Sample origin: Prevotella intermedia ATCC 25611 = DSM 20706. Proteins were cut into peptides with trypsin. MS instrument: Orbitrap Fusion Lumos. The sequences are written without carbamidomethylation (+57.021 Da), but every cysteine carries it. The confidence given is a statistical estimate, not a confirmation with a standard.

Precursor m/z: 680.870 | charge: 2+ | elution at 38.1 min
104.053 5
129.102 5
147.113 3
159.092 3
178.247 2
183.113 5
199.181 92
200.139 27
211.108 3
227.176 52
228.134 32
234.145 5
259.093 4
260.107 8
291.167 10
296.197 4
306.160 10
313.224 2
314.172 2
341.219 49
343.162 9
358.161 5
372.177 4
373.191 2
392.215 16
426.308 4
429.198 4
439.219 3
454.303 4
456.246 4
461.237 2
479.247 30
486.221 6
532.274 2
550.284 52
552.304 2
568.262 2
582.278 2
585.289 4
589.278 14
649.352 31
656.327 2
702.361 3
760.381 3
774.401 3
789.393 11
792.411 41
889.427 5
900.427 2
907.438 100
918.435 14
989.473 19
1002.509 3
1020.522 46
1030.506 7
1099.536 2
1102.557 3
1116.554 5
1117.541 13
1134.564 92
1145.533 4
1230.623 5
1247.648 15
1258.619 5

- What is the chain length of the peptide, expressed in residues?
  13 residues.

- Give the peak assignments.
  129.102 [y1-H2O], 147.113 [y1], 199.181 [a2], 200.139 [internal LN-CO], 227.176 [b2], 228.134 [internal LN], 234.145 [y2], 259.093 [internal DE(+14.02)], 291.167 [y3], 313.224 [a3], 314.172 [internal E(+14.02)VA], 341.219 [b3], 343.162 [internal NLD], 358.161 [internal DE(+14.02)V], 372.177 [internal LDE(+14.02)], 392.215 [y4], 426.308 [a4], 429.198 [internal DE(+14.02)VA], 454.303 [b4], 456.246 [internal LNLD], 461.237 [y5-H2O], 479.247 [y5], 486.221 [internal NLDE(+14.02)], 532.274 [y6-H2O], 550.284 [y6], 552.304 [b5-NH3], 649.352 [y7], 774.401 [y8-H2O], 792.411 [y8], 889.427 [y9-H2O], 907.438 [y9], 1002.509 [y10-H2O], 1020.522 [y10], 1116.554 [y11-H2O], 1117.541 [y11-NH3], 1134.564 [y11], 1230.623 [y12-NH3], 1247.648 [y12]

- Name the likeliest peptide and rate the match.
  - ILNLDE(+14.02)VASTGSK [90%]